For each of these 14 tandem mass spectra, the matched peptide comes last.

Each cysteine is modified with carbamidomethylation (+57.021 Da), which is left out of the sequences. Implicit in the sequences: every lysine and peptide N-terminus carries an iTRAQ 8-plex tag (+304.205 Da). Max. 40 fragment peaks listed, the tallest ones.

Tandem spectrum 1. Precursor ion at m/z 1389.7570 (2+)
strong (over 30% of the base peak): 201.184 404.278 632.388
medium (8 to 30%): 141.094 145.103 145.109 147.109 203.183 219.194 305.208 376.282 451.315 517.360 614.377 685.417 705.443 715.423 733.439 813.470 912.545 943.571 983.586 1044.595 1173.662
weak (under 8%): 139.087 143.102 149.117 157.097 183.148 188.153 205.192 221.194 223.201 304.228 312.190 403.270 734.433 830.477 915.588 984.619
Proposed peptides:
1. VIDTPITEM(ox)GFTGLAVGAAYK (0.99)
Matched peaks: internal VG at 157.097, cleaved tag at 305.208, internal TPI at 312.190, a1 at 376.282, b1 at 404.278, y1 at 451.315, b2 at 517.360, y2 at 614.377, b3 at 632.388, y3 at 685.417, a4 at 705.443, b4-18 at 715.423, b4 at 733.439, y5 at 813.470, b5 at 830.477, y6 at 912.545, b6 at 943.571, y7 at 983.586, b8 at 1173.662

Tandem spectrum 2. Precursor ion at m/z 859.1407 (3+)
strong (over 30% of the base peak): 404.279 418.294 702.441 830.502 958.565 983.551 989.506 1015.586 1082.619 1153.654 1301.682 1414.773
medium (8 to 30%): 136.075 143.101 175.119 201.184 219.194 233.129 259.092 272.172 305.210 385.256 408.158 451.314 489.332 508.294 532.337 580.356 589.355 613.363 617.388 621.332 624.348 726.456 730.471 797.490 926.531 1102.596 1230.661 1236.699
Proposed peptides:
1. VQGIQQGPYM(ox)AVGEALEVIPR (0.90)
Matched peaks: immonium Y at 136.075, y1 at 175.119, y2 at 272.172, cleaved tag at 305.210, y3 at 385.256, b1 at 404.279, internal PYM(ox) at 408.158, b2 at 532.337, b3 at 589.355, y5 at 613.363, b4 at 702.441, y6 at 726.456, y7 at 797.490, b5 at 830.502, y8 at 926.531, b6 at 958.565, y9 at 983.551, b7 at 1015.586, y10 at 1082.619, y11 at 1153.654, y12-64 at 1236.699

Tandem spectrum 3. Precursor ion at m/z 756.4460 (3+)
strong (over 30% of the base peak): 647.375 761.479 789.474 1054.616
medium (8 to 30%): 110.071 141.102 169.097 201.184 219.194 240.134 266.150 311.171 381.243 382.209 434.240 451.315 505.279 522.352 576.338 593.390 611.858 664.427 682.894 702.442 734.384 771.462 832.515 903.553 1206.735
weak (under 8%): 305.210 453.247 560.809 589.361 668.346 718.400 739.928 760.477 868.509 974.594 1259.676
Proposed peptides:
1. GLNLSPPAPAAAAAPAAAK (0.99)
Matched peaks: internal PA-28 at 141.102, internal PA at 169.097, internal APA at 240.134, internal PPA at 266.150, cleaved tag at 305.210, internal APAA at 311.171, y5^2 at 381.243, internal PAAAA at 382.209, internal PPAPA at 434.240, y1 at 451.315, internal PAAAAA at 453.247, y2 at 522.352, b3 at 589.361, y3 at 593.390, y4 at 664.427, y13-17^2 at 682.894, b4 at 702.442, y14^2 at 739.928, y5 at 761.479, b5-18 at 771.462, b5 at 789.474, y6 at 832.515, b6-18 at 868.509, y7 at 903.553, y8 at 974.594, b8 at 1054.616

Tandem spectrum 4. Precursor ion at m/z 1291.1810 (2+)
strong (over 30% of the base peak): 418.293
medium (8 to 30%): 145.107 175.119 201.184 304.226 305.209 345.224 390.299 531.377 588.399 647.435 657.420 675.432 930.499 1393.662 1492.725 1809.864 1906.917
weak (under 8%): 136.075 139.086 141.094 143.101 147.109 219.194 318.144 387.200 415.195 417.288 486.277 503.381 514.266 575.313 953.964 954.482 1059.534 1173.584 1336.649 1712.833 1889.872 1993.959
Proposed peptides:
1. LIGSPPGYVGYNEGGQLTEAVR (0.99)
Matched peaks: immonium Y at 136.075, y1 at 175.119, cleaved tag at 305.209, internal PGY at 318.144, y3 at 345.224, a1 at 390.299, internal PPGY at 415.195, b1 at 418.293, a2 at 503.381, internal PPGYV at 514.266, b2 at 531.377, y5 at 575.313, b3 at 588.399, a4 at 647.435, b4-18 at 657.420, b4 at 675.432, y9 at 930.499, y18^2 at 953.964, y10 at 1059.534, y11 at 1173.584, y12 at 1336.649, y13 at 1393.662, y14 at 1492.725, y16 at 1712.833, y17 at 1809.864, y18-17 at 1889.872, y18 at 1906.917, y19 at 1993.959

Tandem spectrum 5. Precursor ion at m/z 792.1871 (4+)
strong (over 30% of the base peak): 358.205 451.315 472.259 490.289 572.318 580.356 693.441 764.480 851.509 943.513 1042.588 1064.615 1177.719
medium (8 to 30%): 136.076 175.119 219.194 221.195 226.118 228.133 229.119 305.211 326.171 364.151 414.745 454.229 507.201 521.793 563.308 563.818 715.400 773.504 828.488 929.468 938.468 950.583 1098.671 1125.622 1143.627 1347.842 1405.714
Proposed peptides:
1. GQPQIDVTFDIDANGILNVSAIEK (0.99)
Matched peaks: internal QP at 226.118, internal LN at 228.133, internal ID at 229.119, cleaved tag at 305.211, internal TFD at 364.151, y1 at 451.315, internal PQID at 454.229, b2 at 490.289, y2 at 580.356, y3 at 693.441, b4 at 715.400, y4 at 764.480, b5 at 828.488, y5 at 851.509, b6 at 943.513, y6 at 950.583, b7 at 1042.588, y7 at 1064.615, b8-18 at 1125.622, b8 at 1143.627, y8 at 1177.719, b10 at 1405.714

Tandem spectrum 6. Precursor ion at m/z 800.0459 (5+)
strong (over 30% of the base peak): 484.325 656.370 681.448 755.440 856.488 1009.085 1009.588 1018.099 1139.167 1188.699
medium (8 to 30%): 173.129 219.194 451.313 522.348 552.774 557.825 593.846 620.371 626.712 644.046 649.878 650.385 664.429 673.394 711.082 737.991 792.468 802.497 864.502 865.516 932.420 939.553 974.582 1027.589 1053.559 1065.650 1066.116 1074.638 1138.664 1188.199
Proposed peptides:
1. LVGEIIKLEGDTASIQVYEDTSGLTVGDPVLR (0.90)
Matched peaks: y4 at 484.325, y6 at 656.370, b7^2 at 681.448, b8^2 at 737.991, y7 at 755.440, y8 at 856.488, b13^2 at 974.582, b14-18^2 at 1009.085, b14-17^2 at 1009.588, b14^2 at 1018.099, b15-17^2 at 1066.116, b15^2 at 1074.638, b16^2 at 1138.664, b16^2 isotope at 1139.167, b17^2 at 1188.199, b17^2 isotope at 1188.699

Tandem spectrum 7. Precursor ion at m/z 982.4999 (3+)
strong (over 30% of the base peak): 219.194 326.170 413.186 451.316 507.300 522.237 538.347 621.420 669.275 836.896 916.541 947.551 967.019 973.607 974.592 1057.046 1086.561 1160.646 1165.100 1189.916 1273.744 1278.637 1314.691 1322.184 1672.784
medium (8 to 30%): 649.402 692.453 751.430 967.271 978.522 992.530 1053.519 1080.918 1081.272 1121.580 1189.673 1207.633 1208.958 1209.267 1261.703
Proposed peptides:
1. IVAVNDPFIPVEYMEYM(ox)YK (0.85)
Matched peaks: internal PVE at 326.170, y1 at 451.316, y10^2 at 836.896, b6 at 916.541, y5 at 1053.519, b9 at 1273.744, y10 at 1672.784

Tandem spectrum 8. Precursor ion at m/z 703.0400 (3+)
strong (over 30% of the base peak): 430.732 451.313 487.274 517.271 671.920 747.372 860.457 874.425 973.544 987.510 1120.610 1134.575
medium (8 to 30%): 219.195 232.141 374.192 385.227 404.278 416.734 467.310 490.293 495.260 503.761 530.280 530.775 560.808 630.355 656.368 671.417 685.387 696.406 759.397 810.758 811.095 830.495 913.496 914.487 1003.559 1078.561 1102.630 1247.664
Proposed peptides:
1. NAPCIIFIDEIDAVGR (0.99)
Matched peaks: y2 at 232.141, b2 at 490.293, y5 at 517.271, y6 at 630.355, b4 at 747.372, y7 at 759.397, b5 at 860.457, y8 at 874.425, b6 at 973.544, y9 at 987.510, b7 at 1120.610, y10 at 1134.575, y11 at 1247.664

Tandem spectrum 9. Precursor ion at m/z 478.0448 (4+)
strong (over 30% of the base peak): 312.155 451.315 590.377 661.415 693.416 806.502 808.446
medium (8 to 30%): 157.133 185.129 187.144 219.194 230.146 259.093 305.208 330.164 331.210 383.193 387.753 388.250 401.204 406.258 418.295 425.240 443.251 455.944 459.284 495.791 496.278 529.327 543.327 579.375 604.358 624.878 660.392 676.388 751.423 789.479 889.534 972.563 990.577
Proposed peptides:
1. TAIAIDTIINQK (0.99)
Matched peaks: internal AI-28 at 157.133, internal AI at 185.129, internal IDT-18 at 312.155, internal IDT at 330.164, internal AIDT at 401.204, b1 at 406.258, internal IDTI at 443.251, y1 at 451.315, b2-18 at 459.284, y2 at 579.375, b3 at 590.377, y8^2 at 624.878, y9^2 at 660.392, b4 at 661.415, y3-17 at 676.388, y3 at 693.416, y4-17 at 789.479, y4 at 806.502, b6 at 889.534, b7-18 at 972.563, b7 at 990.577

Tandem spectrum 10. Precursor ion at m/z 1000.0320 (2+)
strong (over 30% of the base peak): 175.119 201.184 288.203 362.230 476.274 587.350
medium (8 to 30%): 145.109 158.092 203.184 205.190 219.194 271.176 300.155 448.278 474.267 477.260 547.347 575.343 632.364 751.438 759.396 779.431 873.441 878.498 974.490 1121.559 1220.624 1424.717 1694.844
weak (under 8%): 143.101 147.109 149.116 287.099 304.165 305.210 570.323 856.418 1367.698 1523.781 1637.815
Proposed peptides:
1. GNVGFVFTNGDLGEIR (0.99)
Matched peaks: y1-17 at 158.092, y1 at 175.119, y2-17 at 271.176, internal NGD at 287.099, y2 at 288.203, internal LGE at 300.155, internal VGF at 304.165, cleaved tag at 305.210, b1 at 362.230, a2 at 448.278, y4 at 474.267, b2 at 476.274, a3 at 547.347, y5-17 at 570.323, b3 at 575.343, y5 at 587.350, b4 at 632.364, a5 at 751.438, y7 at 759.396, b5 at 779.431, y8-17 at 856.418, y8 at 873.441, b6 at 878.498, y9 at 974.490, y10 at 1121.559, y11 at 1220.624, y12 at 1367.698, y13 at 1424.717, y14 at 1523.781, y15 at 1637.815, b14-17 at 1694.844

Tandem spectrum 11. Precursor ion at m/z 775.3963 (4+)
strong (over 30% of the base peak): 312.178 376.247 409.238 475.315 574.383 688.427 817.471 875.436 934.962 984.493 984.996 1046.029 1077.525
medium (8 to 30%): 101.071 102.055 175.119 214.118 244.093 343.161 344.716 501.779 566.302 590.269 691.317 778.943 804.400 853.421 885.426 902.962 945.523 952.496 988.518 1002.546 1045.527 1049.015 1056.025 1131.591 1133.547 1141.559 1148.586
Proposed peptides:
1. AVVNEQGEVVARPM(ox)M(ox)YLALTYDHR (0.99)
Matched peaks: immonium Q at 101.071, immonium E at 102.055, y1 at 175.119, internal VN at 214.118, internal NE at 244.093, y2 at 312.178, internal VNE at 343.161, b1 at 376.247, b2 at 475.315, b3 at 574.383, y4 at 590.269, b4 at 688.427, y5 at 691.317, b12^2 at 778.943, y6 at 804.400, b5 at 817.471, y14-64^2 at 853.421, y7 at 875.436, y14^2 at 885.426, y15-64^2 at 902.962, y15^2 at 934.962, b6 at 945.523, y16-64^2 at 952.496, y16^2 at 984.493, y16^2 isotope at 984.996, y8 at 988.518, b7 at 1002.546, y18-64^2 at 1045.527, y18-64^2 isotope at 1046.029, y17^2 at 1049.015, b16^2 at 1056.025, y18^2 at 1077.525, b8 at 1131.591, y19^2 at 1141.559

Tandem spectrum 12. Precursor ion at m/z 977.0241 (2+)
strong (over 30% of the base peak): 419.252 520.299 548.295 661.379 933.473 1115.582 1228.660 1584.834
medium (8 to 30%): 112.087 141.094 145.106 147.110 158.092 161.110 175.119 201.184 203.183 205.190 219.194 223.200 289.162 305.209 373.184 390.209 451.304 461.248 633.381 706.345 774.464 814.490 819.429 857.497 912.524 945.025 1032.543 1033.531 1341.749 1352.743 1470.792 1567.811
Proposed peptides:
1. NEILM(ox)VNIGSTATGGR (0.99)
Matched peaks: immonium R-17 at 112.087, y1-17 at 158.092, y1 at 175.119, y3 at 289.162, y4-17 at 373.184, y4 at 390.209, b1 at 419.252, y5 at 461.248, a2 at 520.299, b2 at 548.295, a3 at 633.381, b3 at 661.379, y8 at 706.345, b4 at 774.464, y9 at 819.429, b5-64 at 857.497, y10 at 933.473, p-64^2 at 945.025, y11 at 1032.543, y12-64 at 1115.582, y13-64 at 1228.660, y14-64 at 1341.749, y15-64 at 1470.792

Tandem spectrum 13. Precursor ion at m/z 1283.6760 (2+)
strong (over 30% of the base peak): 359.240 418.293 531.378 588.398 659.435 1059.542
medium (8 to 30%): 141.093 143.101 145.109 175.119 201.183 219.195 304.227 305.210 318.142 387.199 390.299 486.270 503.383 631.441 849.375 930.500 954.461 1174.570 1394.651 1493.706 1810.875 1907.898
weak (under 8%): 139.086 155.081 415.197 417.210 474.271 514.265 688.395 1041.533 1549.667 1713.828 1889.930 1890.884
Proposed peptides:
1. LLGAPPGYVGYDEGGQLTDAIR (0.99)
Matched peaks: internal PG at 155.081, y1 at 175.119, cleaved tag at 305.210, internal PGY at 318.142, y3 at 359.240, a1 at 390.299, internal PPGY at 415.197, internal PGYV at 417.210, b1 at 418.293, y4 at 474.271, a2 at 503.383, internal PPGYV at 514.265, b2 at 531.378, b3 at 588.398, a4 at 631.441, b4 at 659.435, y6 at 688.395, y9 at 930.500, y18^2 at 954.461, y10-18 at 1041.533, y10 at 1059.542, y11 at 1174.570, y13 at 1394.651, y14 at 1493.706, y16 at 1713.828, y17 at 1810.875, y18-18 at 1889.930, y18-17 at 1890.884, y18 at 1907.898

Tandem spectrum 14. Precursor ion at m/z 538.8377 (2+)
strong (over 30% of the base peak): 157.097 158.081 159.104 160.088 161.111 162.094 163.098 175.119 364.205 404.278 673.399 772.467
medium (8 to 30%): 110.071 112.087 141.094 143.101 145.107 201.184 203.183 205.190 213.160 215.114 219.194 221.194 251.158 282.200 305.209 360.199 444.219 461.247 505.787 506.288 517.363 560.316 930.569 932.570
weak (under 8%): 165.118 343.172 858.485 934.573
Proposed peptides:
1. VLVTGAGR (0.99)
Matched peaks: immonium R-17 at 112.087, y1 at 175.119, y2-17 at 215.114, y4-17 at 343.172, y4 at 360.199, b1 at 404.278, y5-17 at 444.219, y5 at 461.247, b2 at 517.363, y6 at 560.316, y7 at 673.399

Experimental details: Sample organism: Phaeodactylum tricornutum. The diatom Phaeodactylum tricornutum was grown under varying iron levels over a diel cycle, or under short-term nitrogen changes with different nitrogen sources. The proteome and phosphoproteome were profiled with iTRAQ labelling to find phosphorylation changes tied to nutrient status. The proteins had been digested by trypsin. What were the spectra measured on? LTQ Orbitrap Velos.